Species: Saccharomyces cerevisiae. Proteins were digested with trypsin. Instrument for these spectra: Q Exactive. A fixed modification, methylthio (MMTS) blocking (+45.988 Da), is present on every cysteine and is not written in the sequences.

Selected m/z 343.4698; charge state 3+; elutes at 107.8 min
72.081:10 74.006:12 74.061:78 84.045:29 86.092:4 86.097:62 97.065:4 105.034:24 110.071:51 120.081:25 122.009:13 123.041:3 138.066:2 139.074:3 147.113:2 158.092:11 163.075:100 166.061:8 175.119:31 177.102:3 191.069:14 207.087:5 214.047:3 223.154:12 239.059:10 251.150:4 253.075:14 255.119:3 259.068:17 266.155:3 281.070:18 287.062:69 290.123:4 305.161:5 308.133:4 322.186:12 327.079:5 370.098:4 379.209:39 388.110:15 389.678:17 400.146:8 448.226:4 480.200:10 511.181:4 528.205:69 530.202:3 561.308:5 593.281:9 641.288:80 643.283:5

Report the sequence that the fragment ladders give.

The precursor's neutral mass is 1027.388 Da, given m/z 343.4698 and charge 3+.

With water plus a proton (19.018) as the starting point, the y ladder from the C-terminus reads:
y1 175.119: +156.101 = R
y2 322.186: +147.067 = F
y3 379.209: +57.023 = G
y4 528.205: +148.996 = C(+45.99)
y5 641.288: +113.083 = L/I
What remains between the final y ion and the whole peptide (MH+)? 387.11 = a stretch that the mass alone does not identify

From these steps alone: [387.11 Da]LCGFR. Read L as L or I.

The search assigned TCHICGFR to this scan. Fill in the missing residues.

TC(mmts)H weighs 387.103, for the gap of 387.11.
Whole peptide: calculated 1027.386 Da, measured 1027.388.

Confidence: confident, 99%
Identified fragments: a1 = 74.061, imm L/I = 86.097, imm H = 110.071, imm F = 120.081, y1-NH3 = 158.092, y1 = 175.119, HI-CO internal = 223.154, HI internal = 251.150, CH-CO internal = 259.068, CH internal = 287.062, y2-NH3 = 305.161, y2 = 322.186, b3-H2O = 370.098, y3 = 379.209, b3 = 388.110, y6^2+ = 389.678, CHI internal = 400.146, y4-NH3 = 511.181, y4 = 528.205, y5 = 641.288